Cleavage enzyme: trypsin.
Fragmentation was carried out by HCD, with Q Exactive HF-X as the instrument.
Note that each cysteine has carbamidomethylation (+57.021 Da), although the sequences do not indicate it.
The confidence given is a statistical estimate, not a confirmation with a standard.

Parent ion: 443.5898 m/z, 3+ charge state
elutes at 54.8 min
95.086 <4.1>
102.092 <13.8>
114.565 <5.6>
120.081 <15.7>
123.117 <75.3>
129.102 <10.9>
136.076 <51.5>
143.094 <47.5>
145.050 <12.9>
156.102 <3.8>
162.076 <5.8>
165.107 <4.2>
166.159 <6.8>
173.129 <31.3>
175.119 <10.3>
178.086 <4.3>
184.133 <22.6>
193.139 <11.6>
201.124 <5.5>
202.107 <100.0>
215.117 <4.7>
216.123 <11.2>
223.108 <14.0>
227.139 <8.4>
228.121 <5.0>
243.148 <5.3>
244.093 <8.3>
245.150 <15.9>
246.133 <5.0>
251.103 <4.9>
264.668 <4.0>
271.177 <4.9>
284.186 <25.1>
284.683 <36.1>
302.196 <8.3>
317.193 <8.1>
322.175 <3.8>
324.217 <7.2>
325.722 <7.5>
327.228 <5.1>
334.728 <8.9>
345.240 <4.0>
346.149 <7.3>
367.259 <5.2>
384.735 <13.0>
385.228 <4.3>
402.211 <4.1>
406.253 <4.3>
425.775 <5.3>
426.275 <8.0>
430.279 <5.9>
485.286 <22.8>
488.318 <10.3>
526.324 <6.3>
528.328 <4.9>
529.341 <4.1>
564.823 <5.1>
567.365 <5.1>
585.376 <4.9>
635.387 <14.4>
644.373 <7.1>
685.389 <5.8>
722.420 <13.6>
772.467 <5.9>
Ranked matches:
  SLNEIKDVLAAR (prob. 90%)
PTMs: none
Monoisotopic mass: 1327.7460 Da
Explained intensity: 11%
Bonds covered: 7 of 11
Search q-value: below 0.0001
Precursor neutral mass: 1327.748 Da
Annotated peaks:
175.119 y1
317.193 y3
430.279 y4
529.341 y5
644.373 y6
772.467 y7
564.823 y10++
201.124 b2
685.389 b6
173.129 a2